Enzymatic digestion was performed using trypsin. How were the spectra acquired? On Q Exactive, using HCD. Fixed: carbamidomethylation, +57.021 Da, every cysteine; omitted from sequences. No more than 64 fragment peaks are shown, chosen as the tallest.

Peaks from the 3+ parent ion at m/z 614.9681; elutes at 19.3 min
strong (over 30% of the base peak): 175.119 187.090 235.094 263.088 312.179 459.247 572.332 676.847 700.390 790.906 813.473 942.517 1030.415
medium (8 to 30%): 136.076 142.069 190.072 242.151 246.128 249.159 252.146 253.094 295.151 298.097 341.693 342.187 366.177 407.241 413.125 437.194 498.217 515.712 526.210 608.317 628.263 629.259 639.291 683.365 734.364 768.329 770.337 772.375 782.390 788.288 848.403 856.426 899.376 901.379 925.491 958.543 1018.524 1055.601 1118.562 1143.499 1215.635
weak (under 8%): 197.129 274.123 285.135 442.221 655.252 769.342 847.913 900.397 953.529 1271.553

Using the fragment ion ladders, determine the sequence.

The precursor sits at m/z 614.9681 with charge 3+, so the neutral mass is 1841.882 Da.

y series, read from the C-terminus, starting from water plus a proton (19.018):
y1 175.119: +156.101 = R
y2 312.179: +137.060 = H
y3 459.247: +147.068 = F
y4 572.332: +113.085 = L/I
y5 700.390: +128.058 = Q
y6 813.473: +113.083 = L/I
y7 942.517: +129.044 = E
y8 1055.601: +113.084 = L/I
y9 1215.635: +160.034 = C(+57.02)
End of the y ladder to MH+: 627.25 = a gap, left open

b ladder as read from the N-terminus, with a proton (1.007) as the base:
b2 263.088: +262.081 = a gap that fits D + F, or D + M(+15.99), or M + M (order open)
b ion 628.263: +365.175 = a gap, left open
b ion 788.288: +160.025 = C(+57.02)
b ion 901.379: +113.091 = L/I
b ion 1030.415: +129.036 = E
b ion 1143.499: +113.084 = L/I
b ion 1271.553: +128.054 = Q

That gives <262.081><365.175>CLELQLFHR; these steps do not settle the rest. L is written for L/I.

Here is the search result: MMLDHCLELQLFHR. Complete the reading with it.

262.081: MM, 262.081 by calculation
365.175: LDH, 365.170 by calculation
Its calculated mass is 1841.874 Da, and the precursor gives 1841.882.

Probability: 99%
Fragment annotation: {"175.12": "y1", "235.09": "a2", "242.15": "internal LQ", "246.13": "internal CL-CO", "253.09": "internal DH", "263.09": "b2", "274.12": "internal CL", "285.14": "internal FH", "295.15": "y2-NH3", "298.10": "internal HC", "312.18": "y2", "342.19": "y5-NH3^2+", "366.18": "internal LDH", "407.24": "y6^2+", "413.13": "internal DHC", "442.22": "y3-NH3", "459.25": "y3", "515.71": "b8^2+", "526.21": "internal LDHC", "572.33": "y4", "608.32": "y9^2+", "628.26": "b5", "676.85": "y10^2+", "683.37": "y5-NH3", "700.39": "y5", "734.36": "y11^2+", "782.39": "y12-NH3^2+", "788.29": "b6", "790.91": "y12^2+", "813.47": "y6", "847.91": "y13-NH3^2+", "856.43": "y13^2+", "901.38": "b7", "925.49": "y7-NH3", "942.52": "y7", "1030.42": "b8", "1055.60": "y8", "1143.50": "b9", "1215.64": "y9", "1271.55": "b10"}